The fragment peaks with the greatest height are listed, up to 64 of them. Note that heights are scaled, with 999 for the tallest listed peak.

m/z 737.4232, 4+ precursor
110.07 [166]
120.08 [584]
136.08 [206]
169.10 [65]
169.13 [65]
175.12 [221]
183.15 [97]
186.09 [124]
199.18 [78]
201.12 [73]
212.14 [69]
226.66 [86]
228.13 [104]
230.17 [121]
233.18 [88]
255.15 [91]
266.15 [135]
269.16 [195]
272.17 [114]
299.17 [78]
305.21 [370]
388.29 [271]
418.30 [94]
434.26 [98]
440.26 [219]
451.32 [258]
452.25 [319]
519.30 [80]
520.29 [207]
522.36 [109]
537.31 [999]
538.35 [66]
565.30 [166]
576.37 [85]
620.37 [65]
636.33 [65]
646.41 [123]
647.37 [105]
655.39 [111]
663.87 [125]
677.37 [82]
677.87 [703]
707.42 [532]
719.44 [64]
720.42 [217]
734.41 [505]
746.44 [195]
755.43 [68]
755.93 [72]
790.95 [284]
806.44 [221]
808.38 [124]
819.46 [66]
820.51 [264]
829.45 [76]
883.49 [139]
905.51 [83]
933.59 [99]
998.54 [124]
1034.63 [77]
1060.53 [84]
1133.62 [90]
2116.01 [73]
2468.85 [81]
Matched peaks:
537.31  y5
677.87  b7²⁺
120.08  immonium F
707.42  y7
734.41  b8²⁺
305.21  cleaved tag
790.95  b9²⁺
820.51  y8
175.12  y1
440.26  y4
520.29  y5-NH3
269.16  y5²⁺
565.30  b2
883.49  b11²⁺
266.15  internal-PPA
808.38  b5
998.54  b13-H2O²⁺
186.09  internal-GQ
272.17  y2
933.59  y9
434.26  b1
255.15  y2-NH3
299.17  internal-LGQ
1034.63  y10
819.46  b10²⁺
169.10  internal-PA
636.33  b3
Proposed peptides: {"[+304.2071]-EMAGDNK[+304.2071]LLGQFTLIGIPPAPR": "99%"}
Modifications: a TMTpro tag on the N-terminus and a TMTpro tag on K7 | Chemical formula: C121[13C]14H222N30[15N]4O36S | Monoisotopic mass: 2945.6658 Da | Precursor error: -0.7 ppm | Intensity explained: 60% | Organism: Homo sapiens | Neutral mass: 2945.664 Da

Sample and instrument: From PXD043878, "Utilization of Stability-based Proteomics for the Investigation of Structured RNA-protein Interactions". The sample under study is from Homo sapiens. The sample: strain: LNCaP; material: nuclear lysate. Digested with trypsin. Acquisition: HCD on Orbitrap Exploris 480.